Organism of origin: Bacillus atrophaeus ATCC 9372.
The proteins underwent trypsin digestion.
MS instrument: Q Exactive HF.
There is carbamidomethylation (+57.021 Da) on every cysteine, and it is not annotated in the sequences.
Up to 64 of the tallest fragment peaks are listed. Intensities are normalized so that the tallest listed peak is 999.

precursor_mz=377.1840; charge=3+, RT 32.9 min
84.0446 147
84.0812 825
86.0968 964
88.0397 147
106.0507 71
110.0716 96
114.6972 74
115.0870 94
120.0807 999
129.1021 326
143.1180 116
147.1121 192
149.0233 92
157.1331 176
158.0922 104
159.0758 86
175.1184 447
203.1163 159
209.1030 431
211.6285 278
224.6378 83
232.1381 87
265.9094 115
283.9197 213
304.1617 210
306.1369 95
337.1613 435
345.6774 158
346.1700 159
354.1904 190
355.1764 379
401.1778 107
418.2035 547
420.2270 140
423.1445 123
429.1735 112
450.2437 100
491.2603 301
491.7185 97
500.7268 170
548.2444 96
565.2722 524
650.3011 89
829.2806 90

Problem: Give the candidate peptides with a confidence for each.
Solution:
1. AHQIDFNER (99%)

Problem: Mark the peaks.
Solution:
* 175.1184 = y1
* 304.1617 = y2
* 418.2035 = y3
* 209.1030 = b2
* 337.1613 = b3
* 450.2437 = b4
* 565.2722 = b5
* 158.0922 = y1-NH3
* 401.1778 = y3-NH3
* 548.2444 = b5-NH3
* 84.0446 = immonium E-H2O
* 86.0968 = immonium L/I
* 88.0397 = immonium D
* 110.0716 = immonium H
* 120.0807 = immonium F